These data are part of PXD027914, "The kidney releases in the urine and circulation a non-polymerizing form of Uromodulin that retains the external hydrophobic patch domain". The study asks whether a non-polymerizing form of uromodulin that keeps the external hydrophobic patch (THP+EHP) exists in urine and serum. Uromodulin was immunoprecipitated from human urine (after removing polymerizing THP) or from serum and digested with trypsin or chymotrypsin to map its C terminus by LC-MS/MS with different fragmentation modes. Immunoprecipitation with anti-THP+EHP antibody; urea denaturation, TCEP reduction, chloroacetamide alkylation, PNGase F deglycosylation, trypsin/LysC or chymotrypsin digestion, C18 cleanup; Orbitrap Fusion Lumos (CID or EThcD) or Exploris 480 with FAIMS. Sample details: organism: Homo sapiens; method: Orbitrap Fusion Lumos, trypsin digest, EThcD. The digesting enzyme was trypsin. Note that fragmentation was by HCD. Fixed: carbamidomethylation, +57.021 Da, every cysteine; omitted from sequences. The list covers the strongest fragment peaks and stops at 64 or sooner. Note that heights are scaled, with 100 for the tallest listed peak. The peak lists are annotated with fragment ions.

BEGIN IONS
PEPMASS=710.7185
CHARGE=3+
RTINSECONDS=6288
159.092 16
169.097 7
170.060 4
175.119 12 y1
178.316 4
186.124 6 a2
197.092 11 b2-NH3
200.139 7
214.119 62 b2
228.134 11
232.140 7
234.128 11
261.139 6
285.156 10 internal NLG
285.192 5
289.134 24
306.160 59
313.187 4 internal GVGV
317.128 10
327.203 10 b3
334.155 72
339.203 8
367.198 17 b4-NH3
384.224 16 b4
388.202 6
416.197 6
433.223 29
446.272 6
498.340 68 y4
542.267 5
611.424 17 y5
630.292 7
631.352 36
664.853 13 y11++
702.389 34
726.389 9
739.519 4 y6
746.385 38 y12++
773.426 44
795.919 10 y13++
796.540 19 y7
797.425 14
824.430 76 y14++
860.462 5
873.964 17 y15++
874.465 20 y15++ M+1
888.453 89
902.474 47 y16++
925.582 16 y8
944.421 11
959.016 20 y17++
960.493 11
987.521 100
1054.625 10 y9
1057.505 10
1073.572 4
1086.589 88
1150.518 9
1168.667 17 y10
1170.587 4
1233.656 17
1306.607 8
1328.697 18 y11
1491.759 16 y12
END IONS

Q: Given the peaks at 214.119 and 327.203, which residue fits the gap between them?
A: Here the gap is 113.084, a match for leucine or isoleucine (L/I) with its residue mass of 113.084.

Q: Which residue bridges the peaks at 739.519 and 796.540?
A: The gap amounts to 57.021; the matching residue is glycine (G) at residue mass 57.021.

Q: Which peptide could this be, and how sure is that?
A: VNLGVGVYCNEEGKIPLLR
Probability: 99%
Alternative assignments: nothing close

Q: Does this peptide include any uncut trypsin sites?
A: The peptide has 1, after K14.

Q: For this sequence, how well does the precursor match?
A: A theoretical m/z of 710.7174 puts the error at +1.6 ppm.

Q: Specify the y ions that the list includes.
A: y1, y4, y5, y6, y7, y8, y9, y10, y11, y12, y13, y14, y15, y16 and y17.

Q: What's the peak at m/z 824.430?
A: The annotation at m/z 824.430 is y14++, which stands for the last 14 residues (GVYCNEEGKIPLLR), charge 2+.